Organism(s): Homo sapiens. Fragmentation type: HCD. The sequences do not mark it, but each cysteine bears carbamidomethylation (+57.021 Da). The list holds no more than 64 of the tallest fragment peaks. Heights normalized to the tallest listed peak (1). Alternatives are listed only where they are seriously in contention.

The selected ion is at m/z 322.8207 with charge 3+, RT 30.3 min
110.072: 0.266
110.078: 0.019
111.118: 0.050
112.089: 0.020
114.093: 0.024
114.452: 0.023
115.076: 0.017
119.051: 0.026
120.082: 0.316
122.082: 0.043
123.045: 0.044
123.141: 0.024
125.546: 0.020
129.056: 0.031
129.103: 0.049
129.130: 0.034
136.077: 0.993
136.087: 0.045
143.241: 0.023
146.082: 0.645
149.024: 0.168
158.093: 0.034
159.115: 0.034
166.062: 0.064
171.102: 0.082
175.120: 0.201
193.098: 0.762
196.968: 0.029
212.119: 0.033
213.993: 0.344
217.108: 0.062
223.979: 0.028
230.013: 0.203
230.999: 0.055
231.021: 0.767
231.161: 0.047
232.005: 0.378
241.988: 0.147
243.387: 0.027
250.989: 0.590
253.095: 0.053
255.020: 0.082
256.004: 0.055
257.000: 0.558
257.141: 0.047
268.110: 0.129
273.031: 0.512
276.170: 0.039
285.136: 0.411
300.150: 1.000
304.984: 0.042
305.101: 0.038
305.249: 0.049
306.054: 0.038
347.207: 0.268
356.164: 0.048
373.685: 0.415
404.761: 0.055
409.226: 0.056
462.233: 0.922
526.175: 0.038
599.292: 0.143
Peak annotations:
| m/z | ion |
|---|---|
| 175.120 | y1 |
| 276.170 | y2 |
| 347.207 | y3 |
| 462.233 | y4 |
| 599.292 | y5 |
| 300.150 | y5^2 |
| 373.685 | y6^2 |
| 158.093 | y1-NH3 |
| 193.098 | a2 |
| 253.095 | int(HD) |
| 257.141 | int(FH-CO) |
| 285.136 | int(FH) |
| 110.072 | imm. H |
| 112.089 | imm. R-NH3 |
| 120.082 | imm. F |
| 136.077 | imm. Y |
Best hit: GYFHDATR
Certainty: 99%
Mass error: +4.9 ppm; Share of listed intensity explained: 50%; Bonds covered: 6 of 7; Protein match: Aurora kinase A (AURKA, O14965); Species: Homo sapiens; Stretches of unproven order: G1-Y2